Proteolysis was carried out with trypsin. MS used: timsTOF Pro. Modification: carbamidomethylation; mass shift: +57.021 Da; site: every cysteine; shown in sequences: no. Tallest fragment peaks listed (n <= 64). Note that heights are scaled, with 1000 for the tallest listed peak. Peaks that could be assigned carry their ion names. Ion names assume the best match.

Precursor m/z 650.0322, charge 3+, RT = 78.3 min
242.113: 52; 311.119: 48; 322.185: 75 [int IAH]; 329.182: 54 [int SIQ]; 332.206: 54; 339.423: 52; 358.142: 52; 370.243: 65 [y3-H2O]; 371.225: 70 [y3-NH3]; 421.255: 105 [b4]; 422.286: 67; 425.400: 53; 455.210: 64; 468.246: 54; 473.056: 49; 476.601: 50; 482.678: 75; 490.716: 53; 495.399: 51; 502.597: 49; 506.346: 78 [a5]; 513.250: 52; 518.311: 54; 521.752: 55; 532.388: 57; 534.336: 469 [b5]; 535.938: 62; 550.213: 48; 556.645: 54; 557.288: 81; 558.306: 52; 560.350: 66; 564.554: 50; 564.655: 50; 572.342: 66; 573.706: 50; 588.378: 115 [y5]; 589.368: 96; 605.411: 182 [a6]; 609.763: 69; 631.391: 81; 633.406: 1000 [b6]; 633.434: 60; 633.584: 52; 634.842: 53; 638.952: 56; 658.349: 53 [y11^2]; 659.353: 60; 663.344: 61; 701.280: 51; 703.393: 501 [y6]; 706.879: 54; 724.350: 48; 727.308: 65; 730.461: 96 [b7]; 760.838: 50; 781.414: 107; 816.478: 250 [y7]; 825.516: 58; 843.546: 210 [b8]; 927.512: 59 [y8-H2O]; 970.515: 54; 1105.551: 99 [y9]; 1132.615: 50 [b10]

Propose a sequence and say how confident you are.
VIAHLVPLCEIDSIQLK
ID confidence: near certain, 99%

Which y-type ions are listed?
y5, y6, y7, y9 and y11.

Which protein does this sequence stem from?
Phospholipase A1 member A (GSONMT00082090001, A0A060W5S8, Oncorhynchus mykiss), residues 389 to 405 (other genes whose proteins hold it: 2).

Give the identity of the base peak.
m/z 633.406 is assigned as b6, that is, the first 6 residues (VIAHLV), charge 1+.